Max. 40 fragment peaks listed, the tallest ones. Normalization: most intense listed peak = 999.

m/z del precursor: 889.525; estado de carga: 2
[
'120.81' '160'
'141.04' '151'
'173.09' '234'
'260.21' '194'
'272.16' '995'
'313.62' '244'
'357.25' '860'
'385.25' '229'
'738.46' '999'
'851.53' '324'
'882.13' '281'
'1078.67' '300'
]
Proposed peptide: TAVISEVQVLPQGVPIK, 90%
Formula: C81H140N20O24; Theoretical neutral mass: 1777.0349 Da; Backbone bonds with an ion: 7 of 16; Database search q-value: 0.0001; Observed mass: 1777.035 Da; Order not shown by the fragments: T1-A2, S5-V7, Q8-V9, P11-V14, P15-K17
Fragment assignments:
ion	m/z
y3	357.25
y7	738.46
y8	851.53
y10	1078.67
b2	173.09
b3	272.16
b4	385.25

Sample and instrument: Species listed for the study: Spodoptera frugiperda and Trichoplusia ni. Conditions of this sample: strain: High Five; material: cells; extract: tryptic peptides, high pH reversed-phase prefractionated; method: MaxQuant Andromeda peak list, HCD FTMS. Enzymatic digestion was performed using trypsin. Processing: isotope clusters collapsed and converted to charge 1; other peaks left as measured.